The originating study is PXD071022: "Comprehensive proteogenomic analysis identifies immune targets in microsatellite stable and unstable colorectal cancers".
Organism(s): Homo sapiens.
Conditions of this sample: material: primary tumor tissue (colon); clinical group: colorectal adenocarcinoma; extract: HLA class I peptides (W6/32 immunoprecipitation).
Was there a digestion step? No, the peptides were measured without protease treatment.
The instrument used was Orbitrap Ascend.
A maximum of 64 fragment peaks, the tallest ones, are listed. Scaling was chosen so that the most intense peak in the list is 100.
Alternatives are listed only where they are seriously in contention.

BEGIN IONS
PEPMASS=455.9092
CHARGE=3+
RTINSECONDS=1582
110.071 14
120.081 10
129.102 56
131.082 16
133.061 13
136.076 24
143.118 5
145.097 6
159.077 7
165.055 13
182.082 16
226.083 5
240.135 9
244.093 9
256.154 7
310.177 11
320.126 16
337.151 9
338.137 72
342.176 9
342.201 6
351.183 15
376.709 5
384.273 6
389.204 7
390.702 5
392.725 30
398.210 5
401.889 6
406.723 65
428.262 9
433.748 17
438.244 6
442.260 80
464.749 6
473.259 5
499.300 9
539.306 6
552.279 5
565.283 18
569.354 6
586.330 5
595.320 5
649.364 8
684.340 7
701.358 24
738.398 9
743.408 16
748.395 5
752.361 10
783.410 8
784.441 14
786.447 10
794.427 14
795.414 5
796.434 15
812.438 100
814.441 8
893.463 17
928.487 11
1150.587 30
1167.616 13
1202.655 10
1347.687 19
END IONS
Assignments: {"182.082": "y1", "310.177": "y2", "552.279": "y4", "390.702": "y6(2+)", "384.273": "b3", "499.300": "b4", "586.330": "b5", "701.358": "b6", "351.183": "b6(2+)", "814.441": "b7", "928.487": "b8", "464.749": "b8(2+)", "342.176": "b6-H2O(2+)", "796.434": "b7-H2O", "1167.616": "b10-NH3", "786.447": "a7", "136.076": "immonium Y"}
Top candidate: RKVDSDLNQKY (0.99)
Modifications: none
Calculated mass: 1364.7048 Da
Matched intensity: 19%
Backbone bonds with an ion: 8 of 10
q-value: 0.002
From protein: Periplakin (PPL, O60437)
Protein's organism: Homo sapiens
Stretches of unproven order: R1-V3